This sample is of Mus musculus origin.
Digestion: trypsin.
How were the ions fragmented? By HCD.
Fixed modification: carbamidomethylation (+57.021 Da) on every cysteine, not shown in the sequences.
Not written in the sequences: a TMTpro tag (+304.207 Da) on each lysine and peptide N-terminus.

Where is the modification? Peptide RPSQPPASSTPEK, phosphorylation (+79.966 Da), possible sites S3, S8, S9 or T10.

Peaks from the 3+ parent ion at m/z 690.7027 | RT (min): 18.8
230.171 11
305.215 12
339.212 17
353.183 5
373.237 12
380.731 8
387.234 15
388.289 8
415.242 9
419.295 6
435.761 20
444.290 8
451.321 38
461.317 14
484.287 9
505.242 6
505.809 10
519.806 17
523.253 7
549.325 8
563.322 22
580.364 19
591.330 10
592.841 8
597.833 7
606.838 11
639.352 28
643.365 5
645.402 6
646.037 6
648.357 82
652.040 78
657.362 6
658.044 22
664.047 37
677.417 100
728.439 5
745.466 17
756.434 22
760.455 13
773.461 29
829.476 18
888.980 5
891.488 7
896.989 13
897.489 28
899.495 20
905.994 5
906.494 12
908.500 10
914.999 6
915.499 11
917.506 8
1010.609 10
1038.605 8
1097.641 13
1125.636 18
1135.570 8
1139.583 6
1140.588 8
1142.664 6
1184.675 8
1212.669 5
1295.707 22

Position of the modification: T10. Written out: RPSQPPASST(+79.97)PEK. T10 fits b9(2+) at 606.838 and b9 at 1212.669; the alternative, S9, fails to. b8(2+) at 563.322, b9(2+) at 606.838 and b8 at 1125.636 will fit T10 but will not fit S8. The signal assigned to b5(2+) at 435.761, b8(2+) at 563.322 and b4 at 773.461 is compatible with T10 and not with S3.

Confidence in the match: almost certain, 99%
Assigned peaks: 451.321 = y1 | 580.364 = y2 | 677.417 = y3 | 339.212 = y3(2+) | 461.317 = b1 | 645.402 = b3 | 773.461 = b4 | 387.234 = b4(2+) | 435.761 = b5(2+) | 484.287 = b6(2+) | 1038.605 = b7 | 519.806 = b7(2+) | 1125.636 = b8 | 563.322 = b8(2+) | 1212.669 = b9 | 606.838 = b9(2+) | 760.455 = y4-H3PO4 | 380.731 = y4-H3PO4(2+) | 756.434 = b4-NH3 | 597.833 = b9-H2O(2+) | 1295.707 = b10-H3PO4 | 648.357 = b10-H3PO4(2+) | 745.466 = a4 | 1010.609 = a7 | 1097.641 = a8 | 1184.675 = a9 | 658.044 = parent-H3PO4(3+) | 353.183 = internal PPAS | 305.215 = tag ion